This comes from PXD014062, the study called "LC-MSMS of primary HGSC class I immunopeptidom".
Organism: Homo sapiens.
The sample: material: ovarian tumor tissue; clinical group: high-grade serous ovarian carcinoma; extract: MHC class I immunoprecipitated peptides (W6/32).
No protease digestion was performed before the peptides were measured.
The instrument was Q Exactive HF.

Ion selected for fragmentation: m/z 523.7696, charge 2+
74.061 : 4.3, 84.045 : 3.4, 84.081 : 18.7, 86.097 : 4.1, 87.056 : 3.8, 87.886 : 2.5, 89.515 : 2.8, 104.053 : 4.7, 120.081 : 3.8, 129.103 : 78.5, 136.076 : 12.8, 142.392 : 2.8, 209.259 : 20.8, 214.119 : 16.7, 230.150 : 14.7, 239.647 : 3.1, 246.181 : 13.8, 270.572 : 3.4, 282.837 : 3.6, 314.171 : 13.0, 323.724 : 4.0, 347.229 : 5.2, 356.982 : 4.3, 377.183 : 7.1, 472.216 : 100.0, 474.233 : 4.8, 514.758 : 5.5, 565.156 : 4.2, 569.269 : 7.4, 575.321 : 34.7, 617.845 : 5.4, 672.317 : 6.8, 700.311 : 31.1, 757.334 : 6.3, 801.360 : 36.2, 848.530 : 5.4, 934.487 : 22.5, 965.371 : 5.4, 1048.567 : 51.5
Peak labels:
m/z 74.061: imm(T)
m/z 84.045: imm(E-H2O)
m/z 84.081: imm(K-NH3)
m/z 104.053: imm(M)
m/z 230.150: internal-TK
m/z 246.181: y2
m/z 347.229: y3
m/z 472.216: b4
m/z 514.758: parent-H2O(2+)
m/z 569.269: b5
m/z 575.321: y5
m/z 672.317: a6
m/z 700.311: b6
m/z 801.360: b7
Peptide: READPMTKV - near certain
Formula: C43H75N13O15S; Monoisotopic mass: 1045.5226 Da; Organism: Homo sapiens; Neutral mass: 1045.525 Da; Residues whose order the peaks leave open: R1-D4, K8-V9